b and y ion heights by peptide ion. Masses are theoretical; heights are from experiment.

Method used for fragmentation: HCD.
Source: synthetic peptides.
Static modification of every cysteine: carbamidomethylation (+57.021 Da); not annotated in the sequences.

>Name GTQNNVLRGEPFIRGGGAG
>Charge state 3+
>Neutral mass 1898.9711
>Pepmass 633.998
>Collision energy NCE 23
147.076;30 = y2
159.076;130 = b2
287.135;40 = b3
401.178;40 = b4
416.227;919 = y9++
442.241;80 = b8++
470.752;50 = b9++
474.242;50 = y6
515.221;30 = b5
535.273;400 = b10++
583.799;40 = b11++
587.310;340 = y12++
614.289;40 = b6
643.852;430 = y13++
657.333;20 = b12++
693.386;250 = y14++
727.373;20 = b7
734.394;100 = y8
750.408;280 = y15++
791.926;20 = b14++
807.429;729 = y16++
831.447;999 = y9
871.458;460 = y17++
877.458;50 = b17++
883.474;20 = b8
912.977;30 = b18++
940.496;20 = b9
960.490;10 = y10
1017.511;60 = y11
1069.538;250 = b10
END

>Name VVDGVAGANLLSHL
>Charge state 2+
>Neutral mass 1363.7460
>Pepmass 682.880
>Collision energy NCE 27
132.102;20 = y1
199.144;310 = b2
269.161;70 = y2
314.171;100 = b3
356.193;130 = y3
371.193;450 = b4
469.277;80 = y4
470.261;200 = b5
541.298;90 = b6
582.361;40 = y5
583.812;60 = y12++
598.320;20 = b7
617.333;10 = b13++
633.346;70 = y13++
669.357;20 = b8
696.404;100 = y6
767.441;90 = y7
783.400;10 = b9
824.462;569 = y8
895.500;999 = y9
896.484;300 = b10
994.568;100 = y10
1051.589;160 = y11
1166.616;659 = y12
1265.685;20 = y13
END

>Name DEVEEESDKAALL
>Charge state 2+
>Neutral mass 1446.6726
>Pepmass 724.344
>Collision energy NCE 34
132.102;110 = y1
245.077;999 = b2
245.186;200 = y2
344.145;190 = b3
473.188;60 = b4
515.355;40 = y5
602.254;60 = b11++
630.382;30 = y6
717.414;60 = y7
818.305;30 = b7
846.457;50 = y8
933.332;30 = b8
975.499;60 = y9
1061.427;20 = b9
1104.542;70 = y10
1132.464;150 = b10
1203.501;190 = b11
1316.585;10 = b12
END

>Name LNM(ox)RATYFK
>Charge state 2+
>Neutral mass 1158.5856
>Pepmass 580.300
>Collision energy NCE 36
147.113;999 = y1
228.134;90 = b2
294.181;699 = y2
352.181;30 = b6++
457.245;120 = y3
523.758;70 = y8++
531.271;90 = b4
558.292;60 = y4
602.308;40 = b5
629.329;60 = y5
703.356;310 = b6
785.430;90 = y6
866.419;529 = b7
932.466;30 = y7
1013.487;160 = b8
END

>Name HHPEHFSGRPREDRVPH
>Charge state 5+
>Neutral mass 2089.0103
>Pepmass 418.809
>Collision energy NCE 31
138.066;110 = b2++
156.077;669 = y1
251.114;80 = b4++
253.130;190 = y2
254.653;60 = y4++
275.125;999 = b2
312.167;160 = y5++
319.643;120 = b5++
352.198;10 = y3
372.178;30 = b3
406.887;20 = y10+++
435.897;210 = y11+++
454.738;629 = y7++
484.920;899 = y12+++
501.220;180 = b4
503.265;90 = y8++
508.299;80 = y4
530.606;739 = y13+++
573.620;390 = y14+++
605.971;450 = y15+++
623.326;40 = y5
638.279;30 = b5
653.342;40 = y11++
726.876;90 = y12++
752.369;20 = y6
END

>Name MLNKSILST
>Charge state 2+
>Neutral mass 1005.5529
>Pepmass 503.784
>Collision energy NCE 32
104.052;492 = imm(M)
120.066;999 = y1
207.098;999 = y2
245.132;338 = b2
359.175;138 = b3
487.270;184 = b4
574.302;215 = b5
648.393;77 = y6
687.386;492 = b6
762.436;446 = y7
800.470;354 = b7
875.520;169 = y8
887.502;77 = b8
END

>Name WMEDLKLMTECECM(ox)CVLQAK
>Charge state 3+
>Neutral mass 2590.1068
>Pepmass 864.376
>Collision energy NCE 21
147.113;170 = y1
218.150;410 = y2
318.127;230 = b2
346.208;370 = y3
447.170;70 = b3
459.293;380 = y4
513.232;230 = y8++
558.361;50 = y5
562.197;50 = b4
577.754;70 = y9++
639.299;80 = b10++
657.769;290 = y10++
675.281;120 = b5
718.392;210 = y6
719.314;60 = b11++
722.290;80 = y11++
772.814;240 = y12++
783.836;80 = b12++
838.334;70 = y13++
865.427;140 = y7
894.877;60 = y14++
916.460;50 = b7
958.924;110 = y15++
1015.466;140 = y16++
1017.384;50 = b15++
1025.458;230 = y8
1047.500;150 = b8
1066.918;130 = b16++
1072.979;210 = y17++
1123.460;240 = b17++
1137.501;999 = y18++
1148.548;70 = b9
1154.500;100 = y9
1187.489;280 = b18++
1203.021;240 = y19++
1223.008;150 = b19++
1277.590;130 = b10
1314.531;110 = y10
END

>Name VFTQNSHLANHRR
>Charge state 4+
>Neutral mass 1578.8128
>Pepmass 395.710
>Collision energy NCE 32
175.119;300 = y1
247.144;70 = b2
301.839;30 = y7+++
327.183;100 = y5++
368.864;40 = y9+++
383.725;170 = y6++
411.550;20 = y10+++
445.233;90 = y11+++
452.255;220 = y7++
468.279;30 = y3
495.771;360 = y8++
552.792;999 = y9++
616.821;569 = y10++
653.359;40 = y5
667.345;420 = y11++
766.443;30 = y6
END

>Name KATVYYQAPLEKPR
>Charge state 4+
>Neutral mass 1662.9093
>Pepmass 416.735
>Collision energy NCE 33
175.119;130 = y1
200.139;140 = b2
272.172;270 = y2
301.187;130 = b3
321.700;70 = y5++
370.227;999 = y6++
400.255;719 = b4
405.745;330 = y7++
469.775;50 = y8++
529.309;440 = y4
551.306;60 = y9++
563.319;300 = b5
642.393;320 = y5
726.382;30 = b6
739.446;809 = y6
810.483;250 = y7
938.542;20 = y8
END

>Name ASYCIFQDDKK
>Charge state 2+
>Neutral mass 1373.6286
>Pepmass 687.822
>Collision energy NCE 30
147.113;110 = y1
159.076;110 = b2
275.208;320 = y2
322.140;50 = b3
390.235;130 = y3
482.170;190 = b4
505.262;180 = y4
527.255;340 = y8++
595.254;70 = b5
608.787;559 = y9++
633.320;240 = y5
652.303;320 = y10++
742.323;20 = b6
780.389;999 = y6
893.473;679 = y7
1053.503;699 = y8
1100.435;10 = b9
1216.567;180 = y9
1303.599;20 = y10
END

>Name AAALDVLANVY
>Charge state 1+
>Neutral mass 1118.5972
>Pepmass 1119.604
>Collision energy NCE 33
143.081;60 = b2
214.119;300 = b3
327.203;240 = b4
442.230;639 = b5
541.298;999 = b6
654.382;440 = b7
725.419;320 = b8
839.462;200 = b9
938.531;270 = b10
END